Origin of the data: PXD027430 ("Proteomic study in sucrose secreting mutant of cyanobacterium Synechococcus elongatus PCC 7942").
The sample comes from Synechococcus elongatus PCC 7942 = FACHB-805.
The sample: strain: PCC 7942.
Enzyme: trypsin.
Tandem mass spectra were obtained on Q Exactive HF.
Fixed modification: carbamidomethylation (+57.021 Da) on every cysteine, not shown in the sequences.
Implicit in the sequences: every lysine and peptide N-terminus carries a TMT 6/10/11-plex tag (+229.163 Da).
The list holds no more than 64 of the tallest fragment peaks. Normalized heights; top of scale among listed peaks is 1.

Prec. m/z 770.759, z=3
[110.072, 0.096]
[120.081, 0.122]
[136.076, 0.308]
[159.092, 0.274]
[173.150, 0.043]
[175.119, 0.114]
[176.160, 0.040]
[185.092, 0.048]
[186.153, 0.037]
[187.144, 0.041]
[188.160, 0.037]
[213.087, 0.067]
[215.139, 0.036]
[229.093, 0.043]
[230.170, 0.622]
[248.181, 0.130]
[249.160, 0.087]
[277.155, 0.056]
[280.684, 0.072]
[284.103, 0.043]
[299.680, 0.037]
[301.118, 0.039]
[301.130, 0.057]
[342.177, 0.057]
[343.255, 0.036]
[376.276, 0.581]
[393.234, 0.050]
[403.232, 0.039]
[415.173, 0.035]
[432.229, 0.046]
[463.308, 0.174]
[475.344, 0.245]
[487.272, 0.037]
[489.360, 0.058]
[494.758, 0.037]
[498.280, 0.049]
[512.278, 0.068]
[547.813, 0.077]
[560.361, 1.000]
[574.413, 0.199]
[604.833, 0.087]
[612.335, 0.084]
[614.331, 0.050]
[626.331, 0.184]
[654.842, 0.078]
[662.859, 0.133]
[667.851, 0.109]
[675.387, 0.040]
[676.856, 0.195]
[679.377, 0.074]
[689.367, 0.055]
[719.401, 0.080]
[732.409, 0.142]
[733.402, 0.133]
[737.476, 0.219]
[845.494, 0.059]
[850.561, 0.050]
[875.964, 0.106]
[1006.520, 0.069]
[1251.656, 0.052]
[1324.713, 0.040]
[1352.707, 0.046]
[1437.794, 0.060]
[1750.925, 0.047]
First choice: YFRPTEVETLLGDPSK - 90%
Modifications: only the fixed ones | Elemental formula: C100[13C]8H170N22[15N]2O31 | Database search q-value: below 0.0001 | Measured neutral mass: 2309.255 Da
Assigned peaks: 560.361 (y3) | 230.170 (tag ion) | 376.276 (y1) | 136.076 (Imm-Y) | 676.856 (b9²⁺) | 626.331 (b8²⁺) | 463.308 (y2) | 732.409 (y5) | 733.402 (b10²⁺) | 120.081 (Imm-F) | 667.851 (b9-H2O²⁺) | 875.964 (b13²⁺) | 679.377 (b3-NH3) | 280.684 (y3²⁺) | 1006.520 (b6-NH3) | 512.278 (b6²⁺) | 213.087 (internal DP) | 845.494 (y6) | 1251.656 (b8) | 393.234 (b1) | 185.092 (internal PS) | 1750.925 (b13) | 1352.707 (b9) | 187.144 (internal TL-CO) | 1324.713 (a9) | 675.387 (y4) | 215.139 (internal TL)